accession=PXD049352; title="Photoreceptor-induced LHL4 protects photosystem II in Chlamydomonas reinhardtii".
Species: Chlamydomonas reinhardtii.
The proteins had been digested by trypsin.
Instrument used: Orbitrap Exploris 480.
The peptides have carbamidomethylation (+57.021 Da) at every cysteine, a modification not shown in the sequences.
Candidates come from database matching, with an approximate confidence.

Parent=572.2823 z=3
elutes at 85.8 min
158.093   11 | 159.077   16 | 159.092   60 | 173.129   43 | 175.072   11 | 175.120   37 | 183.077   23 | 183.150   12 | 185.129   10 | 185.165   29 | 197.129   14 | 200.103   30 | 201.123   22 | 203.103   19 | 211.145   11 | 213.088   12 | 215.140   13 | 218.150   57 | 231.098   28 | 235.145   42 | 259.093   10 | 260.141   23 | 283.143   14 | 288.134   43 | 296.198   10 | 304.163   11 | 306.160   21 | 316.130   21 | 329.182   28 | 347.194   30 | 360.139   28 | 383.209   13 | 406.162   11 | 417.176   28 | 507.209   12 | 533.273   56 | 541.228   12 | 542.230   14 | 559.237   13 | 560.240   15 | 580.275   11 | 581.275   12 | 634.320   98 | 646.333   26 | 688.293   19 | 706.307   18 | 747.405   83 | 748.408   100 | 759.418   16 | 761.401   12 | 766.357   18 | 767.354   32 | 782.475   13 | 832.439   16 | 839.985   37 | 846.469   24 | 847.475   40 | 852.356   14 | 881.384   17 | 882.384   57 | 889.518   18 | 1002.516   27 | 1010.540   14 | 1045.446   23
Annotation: y(5)+ = 634.320 | y(6)+ = 747.405 | imm(W) = 159.092 | y(2)+ = 218.150 | y(4)+ = 533.273 | y(3)+ = 347.194 | b(2)+ = 200.103 | y(3)-H2O+ = 329.182 | int TEE = 360.139 | int TWE = 417.176 | y(7)+ = 846.469 | b(2)-NH3+ = 183.077 | y(2)-NH3+ = 201.123 | b(6)-H2O+ = 688.293 | b(6)+ = 706.307 | b(3)-H2O+ = 283.143 | b(5)+ = 559.237 | int TEEF = 507.209 | b(5)-H2O+ = 541.228 | int EEF = 406.162
Interpretation: AQTEEFYVITWEAK (confidence 99%)
Modified residues: none
Chemical formula: C80H115N17O25
Precursor error: +0.0 ppm
Intensity explained: 40%
Backbone bonds with an ion: 9 of 13
Precursor neutral mass: 1713.825 Da